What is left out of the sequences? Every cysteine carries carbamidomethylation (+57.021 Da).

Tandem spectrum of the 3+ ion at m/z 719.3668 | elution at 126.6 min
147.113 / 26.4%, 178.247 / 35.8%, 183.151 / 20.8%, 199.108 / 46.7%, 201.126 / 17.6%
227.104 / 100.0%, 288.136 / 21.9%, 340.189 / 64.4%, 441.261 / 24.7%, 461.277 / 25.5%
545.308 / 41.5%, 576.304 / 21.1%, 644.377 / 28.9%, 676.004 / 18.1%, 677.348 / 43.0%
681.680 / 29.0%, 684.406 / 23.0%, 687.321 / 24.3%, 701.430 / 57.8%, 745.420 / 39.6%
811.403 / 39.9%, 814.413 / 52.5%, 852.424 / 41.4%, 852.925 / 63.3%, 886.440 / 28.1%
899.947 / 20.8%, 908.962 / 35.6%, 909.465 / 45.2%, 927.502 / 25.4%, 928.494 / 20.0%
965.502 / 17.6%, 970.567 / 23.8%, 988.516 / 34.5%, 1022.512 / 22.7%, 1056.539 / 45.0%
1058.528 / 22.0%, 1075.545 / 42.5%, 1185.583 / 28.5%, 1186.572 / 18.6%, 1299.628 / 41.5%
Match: IPEIGTFVNEELHTDTNVK
Estimated confidence: secure
PTMs: none
Calculated mass: 2155.0797 Da
Mass error: -0.5 ppm
Explained intensity: 46%
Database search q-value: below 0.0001
Protein: DUF3598 domain-containing protein (C05D2.8, O45136)
Taxon: Caenorhabditis elegans
Order not shown by the fragments: P2-E3, G5-V8, T16-V18
Fragment ions:
147.113	y1
461.277	y4
576.304	y5
677.348	y6
814.413	y7
927.502	y8
1056.539	y9
1185.583	y10
1299.628	y11
852.424	y15^2+
908.962	y16^2+
681.680	y18^3+
340.189	b3
899.947	y16-18^2+
183.151	a2
852.925	y15^2+ isotope
909.465	y16^2+ isotope

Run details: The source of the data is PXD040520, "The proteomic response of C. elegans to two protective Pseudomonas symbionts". Organism of origin: Caenorhabditis elegans. Experimental condition: material: whole body; genotype: wild type; treatment: Pseudomonas lurida MYb11; time: 12 h post L4 (young adult); medium: peptone-free medium plates. The proteins underwent trypsin digestion. Peptides were fragmented with HCD and the spectra were recorded on Orbitrap Fusion Lumos.